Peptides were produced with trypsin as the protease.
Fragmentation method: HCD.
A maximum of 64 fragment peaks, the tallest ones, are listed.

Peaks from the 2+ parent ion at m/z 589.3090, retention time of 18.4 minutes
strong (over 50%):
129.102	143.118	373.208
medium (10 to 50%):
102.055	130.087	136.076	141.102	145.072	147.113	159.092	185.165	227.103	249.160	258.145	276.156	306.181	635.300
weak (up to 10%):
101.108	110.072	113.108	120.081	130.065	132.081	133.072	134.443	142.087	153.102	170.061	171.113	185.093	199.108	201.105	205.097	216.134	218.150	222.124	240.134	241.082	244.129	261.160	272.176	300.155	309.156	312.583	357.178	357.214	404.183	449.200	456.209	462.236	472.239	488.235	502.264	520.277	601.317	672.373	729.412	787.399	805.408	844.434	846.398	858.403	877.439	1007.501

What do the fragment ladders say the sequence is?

Precursor (2+) at m/z 589.3090: neutral mass 1176.603 Da.

y fragments, read from the C-terminus, starting with one water and one proton (19.018):
y1 147.113: +128.095 = K
y2 276.156: +129.043 = E
y3 373.208: +97.052 = P
y4 488.235: +115.027 = D
y5 601.317: +113.082 = L/I
y6 729.412: +128.095 = K
y7 844.434: +115.022 = D
y8 1007.501: +163.067 = Y
What remains between the final y ion and the whole peptide (MH+)? 170.11 = L/I with the terminal +57.02

b ladder from the N-terminus, baseline proton = 1.007:
b1 171.113: +170.106 = L/I with the terminal +57.02
b3 449.200: +278.087 = perhaps D + Y, or M + M(+15.99) (order unknown)
b 805.408: +356.208 = a stretch that the mass alone does not identify
From the final b ion to the whole peptide (MH+ minus water): 354.19 = a stretch that the mass alone does not identify

So the match is [Carbamidomethyl]-LYDKIDPEK, and its mass works out to 1176.603 Da. The ladders do not distinguish L from I.

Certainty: fairly confident, 90%
Ion assignments: y1 (147.113), y2 (276.156), y3 (373.208), y4 (488.235), y5 (601.317), y6 (729.412), y7 (844.434), y8 (1007.501), b1 (171.113), b3 (449.200), b6 (805.408), y1-H2O (129.102), y1-NH3 (130.087), y2-H2O (258.145), b5-H2O (672.373), b6-H2O (787.399), a1 (143.118), a2 (306.181), int(PE-CO) (199.108), int(DK-CO) (216.134), int(PE) (227.103), int(DK) (244.129), int(DKI) (357.214), int(DKID) (472.239), int(YDKI) (520.277), immonium K (101.108), immonium E (102.055), immonium Y (136.076)